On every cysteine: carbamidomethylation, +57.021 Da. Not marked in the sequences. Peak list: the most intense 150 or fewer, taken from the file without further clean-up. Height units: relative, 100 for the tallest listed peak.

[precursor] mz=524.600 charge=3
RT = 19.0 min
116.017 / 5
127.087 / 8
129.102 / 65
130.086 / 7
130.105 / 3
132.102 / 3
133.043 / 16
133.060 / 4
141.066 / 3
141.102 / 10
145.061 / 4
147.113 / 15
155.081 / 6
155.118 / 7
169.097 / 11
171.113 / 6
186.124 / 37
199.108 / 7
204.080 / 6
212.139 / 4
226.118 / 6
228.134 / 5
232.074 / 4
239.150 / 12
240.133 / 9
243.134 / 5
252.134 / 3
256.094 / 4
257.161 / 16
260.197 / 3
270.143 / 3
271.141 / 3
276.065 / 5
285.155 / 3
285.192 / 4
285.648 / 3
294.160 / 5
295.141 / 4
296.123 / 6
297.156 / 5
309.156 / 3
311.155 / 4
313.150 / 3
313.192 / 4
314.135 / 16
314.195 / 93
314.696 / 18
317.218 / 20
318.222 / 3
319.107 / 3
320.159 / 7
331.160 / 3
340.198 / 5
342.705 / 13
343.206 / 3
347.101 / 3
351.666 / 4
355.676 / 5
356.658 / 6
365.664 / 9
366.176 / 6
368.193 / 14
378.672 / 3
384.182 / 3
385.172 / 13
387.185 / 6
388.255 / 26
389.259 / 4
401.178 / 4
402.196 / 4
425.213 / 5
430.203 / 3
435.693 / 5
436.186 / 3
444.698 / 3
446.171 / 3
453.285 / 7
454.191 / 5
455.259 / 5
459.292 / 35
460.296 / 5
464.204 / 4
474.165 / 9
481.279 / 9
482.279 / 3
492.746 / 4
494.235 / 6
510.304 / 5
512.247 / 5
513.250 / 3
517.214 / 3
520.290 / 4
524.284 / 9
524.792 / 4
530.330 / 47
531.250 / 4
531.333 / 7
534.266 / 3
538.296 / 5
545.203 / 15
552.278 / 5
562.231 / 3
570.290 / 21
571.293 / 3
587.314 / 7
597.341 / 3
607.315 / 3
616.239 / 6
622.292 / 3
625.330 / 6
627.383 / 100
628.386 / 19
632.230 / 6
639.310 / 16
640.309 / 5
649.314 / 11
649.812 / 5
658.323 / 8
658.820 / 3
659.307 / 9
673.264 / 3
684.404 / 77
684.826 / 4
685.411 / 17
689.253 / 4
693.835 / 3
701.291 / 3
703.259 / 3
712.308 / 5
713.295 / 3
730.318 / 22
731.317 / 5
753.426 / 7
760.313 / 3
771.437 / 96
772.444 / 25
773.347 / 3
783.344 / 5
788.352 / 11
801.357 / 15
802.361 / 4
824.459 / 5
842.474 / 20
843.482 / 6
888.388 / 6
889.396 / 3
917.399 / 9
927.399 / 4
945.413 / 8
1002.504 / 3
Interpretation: GKAPTDCASGPAAAGIK
Match probability: 99%
Modifications: only the fixed ones
Matched intensity: 80%
Cleavages seen: 14 of 16
Order not fixed by the main ion series: G1-K2, P4-T5
Peak assignments:
127.087  internal-GP-CO
129.102  y(1)-H2O
130.086  y(1)-NH3
130.105  y(1)-H2O isotope
133.043  Imm-C(cam)
145.061  internal-SG
147.113  y(1)
155.081  internal-GP
169.097  b(2)-NH3
171.113  internal-GI
186.124  b(2)
199.108  internal-PT
204.080  internal-CA-CO
226.118  internal-GPA
228.134  b(5)++
232.074  internal-CA
239.150  b(3)-H2O
240.133  b(3)-NH3
252.134  internal-APT-H2O
257.161  b(3)
260.197  y(2)
270.143  internal-APT
271.141  internal-AAAG
276.065  internal-DC
285.648  b(6)++
296.123  internal-PTD-H2O
297.156  internal-GPAA
313.150  internal-ASGP
314.135  internal-PTD
314.195  y(7)++
314.696  y(7)++ isotope
317.218  y(3)
318.222  y(3) isotope
319.107  internal-CAS
342.705  y(8)++
343.206  y(8)++ isotope
347.101  internal-DCA
356.658  b(7)-H2O++
365.664  b(7)++
368.193  internal-PAAAG
385.172  internal-APTD
388.255  y(4)
389.259  y(4) isotope
401.178  b(8)++
435.693  b(9)-H2O++
436.186  b(9)-NH3++
444.698  b(9)++
455.259  b(5)
459.292  y(5)
460.296  y(5) isotope
464.204  b(10)-H2O++
474.165  internal-PTDC
481.279  internal-PAAAGI
482.279  internal-PAAAGI isotope
492.746  y(11)-H2O++
530.330  y(6)
531.333  y(6) isotope
545.203  internal-PTDCA
552.278  b(6)-H2O
570.290  b(6)
571.293  b(6) isotope
627.383  y(7)
628.386  y(7) isotope
632.230  internal-PTDCAS
649.314  y(14)-H2O++
649.812  y(14)-H2O++ isotope
658.323  y(14)++
658.820  y(14)++ isotope
684.404  y(8)
684.826  y(15)-H2O++
685.411  y(8) isotope
693.835  y(15)++
712.308  b(7)-H2O
713.295  b(7)-NH3
730.318  b(7)
731.317  b(7) isotope
753.426  y(9)-H2O
771.437  y(9)
772.444  y(9) isotope
783.344  b(8)-H2O
801.357  b(8)
802.361  b(8) isotope
824.459  y(10)-H2O
842.474  y(10)
843.482  y(10) isotope
888.388  b(9)
889.396  b(9) isotope
927.399  b(10)-H2O
945.413  b(10)
1002.504  y(11)

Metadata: The sample: run type: standard. Ion dissociation was performed by HCD. Material: synthetic peptides.